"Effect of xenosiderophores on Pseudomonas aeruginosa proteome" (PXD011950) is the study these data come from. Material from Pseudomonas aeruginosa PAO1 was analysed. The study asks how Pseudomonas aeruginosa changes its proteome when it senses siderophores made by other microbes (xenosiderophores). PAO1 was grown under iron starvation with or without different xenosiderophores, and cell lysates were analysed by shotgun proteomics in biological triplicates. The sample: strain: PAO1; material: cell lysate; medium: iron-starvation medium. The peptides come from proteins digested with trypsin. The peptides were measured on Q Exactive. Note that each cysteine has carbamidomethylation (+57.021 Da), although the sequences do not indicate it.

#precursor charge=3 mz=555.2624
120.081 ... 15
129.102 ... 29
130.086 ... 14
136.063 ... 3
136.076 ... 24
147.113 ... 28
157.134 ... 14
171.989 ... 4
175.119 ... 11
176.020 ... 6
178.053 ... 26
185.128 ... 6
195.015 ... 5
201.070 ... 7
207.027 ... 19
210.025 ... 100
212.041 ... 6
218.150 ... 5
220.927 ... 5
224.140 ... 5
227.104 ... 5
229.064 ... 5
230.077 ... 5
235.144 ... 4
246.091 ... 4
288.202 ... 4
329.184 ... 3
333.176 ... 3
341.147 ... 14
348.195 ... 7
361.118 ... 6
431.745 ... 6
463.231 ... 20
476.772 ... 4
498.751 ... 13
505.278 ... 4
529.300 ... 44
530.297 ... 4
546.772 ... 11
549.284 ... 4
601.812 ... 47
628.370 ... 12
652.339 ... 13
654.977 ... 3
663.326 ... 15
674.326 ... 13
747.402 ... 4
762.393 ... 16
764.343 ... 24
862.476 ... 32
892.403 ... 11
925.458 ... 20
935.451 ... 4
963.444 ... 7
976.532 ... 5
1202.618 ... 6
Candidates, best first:
#1 MNDTPENPHVPVGEK (confident, 99%)
Modifications: none | Chemical formula: C70H110N20O25S | Backbone bonds with an ion: 9 of 14 | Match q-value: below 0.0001 | Order not fixed by the main ion series: M1-N2, P5-E6, P8-H9, P11-V12, G13-E14
Fragment matches: {"y11++": 601.812, "y5+": 529.300, "y8+": 862.476, "y1-H2O+": 129.102, "y1+": 147.113, "y1-NH3+": 130.086, "internal PEN": 341.147, "internal PENPHV": 674.326, "y12++": 652.339, "y6+": 628.370, "b3+": 361.118, "y11+": 1202.618, "y8++": 431.745, "b2-NH3+": 229.064, "y9+": 976.532, "b2+": 246.091, "y3+": 333.176}